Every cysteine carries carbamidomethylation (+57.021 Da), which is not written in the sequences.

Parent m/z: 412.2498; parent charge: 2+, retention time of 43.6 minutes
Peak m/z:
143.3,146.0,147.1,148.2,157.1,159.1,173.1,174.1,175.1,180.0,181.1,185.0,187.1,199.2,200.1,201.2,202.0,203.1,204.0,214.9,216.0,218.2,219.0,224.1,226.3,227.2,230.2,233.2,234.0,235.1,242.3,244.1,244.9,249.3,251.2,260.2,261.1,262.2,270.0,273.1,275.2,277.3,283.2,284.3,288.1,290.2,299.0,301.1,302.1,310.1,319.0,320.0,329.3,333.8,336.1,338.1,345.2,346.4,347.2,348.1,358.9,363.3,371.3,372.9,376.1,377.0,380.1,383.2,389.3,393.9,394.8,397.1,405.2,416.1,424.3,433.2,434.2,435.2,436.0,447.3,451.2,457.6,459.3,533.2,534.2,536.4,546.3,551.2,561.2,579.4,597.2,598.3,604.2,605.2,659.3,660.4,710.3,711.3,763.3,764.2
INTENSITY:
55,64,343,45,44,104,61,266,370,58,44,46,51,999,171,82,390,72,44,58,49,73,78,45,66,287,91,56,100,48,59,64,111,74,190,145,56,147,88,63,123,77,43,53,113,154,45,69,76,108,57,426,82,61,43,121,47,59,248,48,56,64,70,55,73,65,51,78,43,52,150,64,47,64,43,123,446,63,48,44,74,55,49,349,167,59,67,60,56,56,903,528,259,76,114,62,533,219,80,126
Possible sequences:
#1 IIYSSIK (prob. 0.50)
#2 ILYSSLK (prob. 0.50)
The sequence fits with Ile and with Leu.
Neutral mass: 822.485 Da
Explained peaks (top candidate): 147.1 y1, 199.2 a2, 227.2 b2, 260.2 y2, 347.2 y3, 434.2 y4, 435.2 y4 isotope, 459.3 b4-H2O, 546.3 b5-H2O, 597.2 y5, 659.3 b6-H2O, 660.4 b6-H2O isotope, 710.3 y6, 711.3 y6 isotope

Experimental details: Enzyme used for proteolysis: trypsin. Measured on Orbitrap Fusion (HCD). MS2 resolution: low (0.5 m/z tolerance).